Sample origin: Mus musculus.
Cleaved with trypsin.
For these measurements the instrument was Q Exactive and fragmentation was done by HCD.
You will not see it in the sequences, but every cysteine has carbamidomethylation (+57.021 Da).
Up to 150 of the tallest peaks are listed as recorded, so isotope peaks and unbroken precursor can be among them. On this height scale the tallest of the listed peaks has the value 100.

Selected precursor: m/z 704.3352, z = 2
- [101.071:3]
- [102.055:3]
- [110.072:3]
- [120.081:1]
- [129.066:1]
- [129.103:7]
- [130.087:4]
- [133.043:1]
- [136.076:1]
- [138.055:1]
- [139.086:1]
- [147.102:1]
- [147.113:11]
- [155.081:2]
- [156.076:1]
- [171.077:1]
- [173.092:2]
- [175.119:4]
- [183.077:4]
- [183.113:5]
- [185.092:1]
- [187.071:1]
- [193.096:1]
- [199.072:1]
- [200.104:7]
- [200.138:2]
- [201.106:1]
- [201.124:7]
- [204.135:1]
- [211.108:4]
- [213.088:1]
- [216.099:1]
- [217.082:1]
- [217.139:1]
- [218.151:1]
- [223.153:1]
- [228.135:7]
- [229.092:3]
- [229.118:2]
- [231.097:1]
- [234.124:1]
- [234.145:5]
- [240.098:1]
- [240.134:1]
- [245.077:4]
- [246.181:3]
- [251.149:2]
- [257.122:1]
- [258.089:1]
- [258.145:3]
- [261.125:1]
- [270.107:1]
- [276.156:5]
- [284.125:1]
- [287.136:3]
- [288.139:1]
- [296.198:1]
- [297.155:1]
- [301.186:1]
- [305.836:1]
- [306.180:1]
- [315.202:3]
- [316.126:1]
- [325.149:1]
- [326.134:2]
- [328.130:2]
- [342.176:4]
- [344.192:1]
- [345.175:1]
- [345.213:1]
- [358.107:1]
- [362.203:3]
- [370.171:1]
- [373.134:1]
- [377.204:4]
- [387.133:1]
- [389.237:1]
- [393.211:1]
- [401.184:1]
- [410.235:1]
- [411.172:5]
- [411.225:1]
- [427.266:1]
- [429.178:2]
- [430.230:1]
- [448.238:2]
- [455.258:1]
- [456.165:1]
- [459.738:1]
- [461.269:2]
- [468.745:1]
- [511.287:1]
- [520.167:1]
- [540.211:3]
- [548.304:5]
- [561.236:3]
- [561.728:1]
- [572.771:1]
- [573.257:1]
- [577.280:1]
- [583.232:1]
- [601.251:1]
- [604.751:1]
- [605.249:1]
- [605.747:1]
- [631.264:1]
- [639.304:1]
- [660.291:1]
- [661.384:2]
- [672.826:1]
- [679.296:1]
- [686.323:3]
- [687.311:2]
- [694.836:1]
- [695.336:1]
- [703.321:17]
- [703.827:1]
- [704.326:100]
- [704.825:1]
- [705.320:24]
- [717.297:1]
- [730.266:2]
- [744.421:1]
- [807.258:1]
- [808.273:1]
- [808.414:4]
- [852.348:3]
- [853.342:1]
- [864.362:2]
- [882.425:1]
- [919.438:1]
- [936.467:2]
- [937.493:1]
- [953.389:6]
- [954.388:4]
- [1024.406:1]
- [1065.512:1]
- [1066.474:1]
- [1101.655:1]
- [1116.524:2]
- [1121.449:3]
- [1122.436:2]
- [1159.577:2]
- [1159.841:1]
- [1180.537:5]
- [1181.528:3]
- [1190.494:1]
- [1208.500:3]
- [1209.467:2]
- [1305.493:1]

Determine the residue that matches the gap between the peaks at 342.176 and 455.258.
The spacing comes out at 113.082. That corresponds to leucine or isoleucine (L/I), residue mass 113.084.

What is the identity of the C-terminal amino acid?
K = lysine.

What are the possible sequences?
LNNLTCDESDVK - fairly confident, 90%

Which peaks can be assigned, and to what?
y1 at 147.113, y2 at 246.181, y4 at 448.238, y5 at 577.280, y7 at 852.348, y8 at 953.389, y9 at 1066.474, b2 at 228.135, b3 at 342.176, b4 at 455.258, y1-18 at 129.103, y1-17 at 130.087, y4-18 at 430.230, b2-17 at 211.108, b3-17 at 325.149, a2 at 200.138, a4 at 427.266, p^2 at 704.326, imm. E at 102.055, imm. C(cam) at 133.043, p^2 isotope at 704.825, y8 isotope at 954.388

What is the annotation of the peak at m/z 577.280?
Ion: y5. m/z: 577.280. Corresponds to the last 5 residues (ESDVK), charge 1+.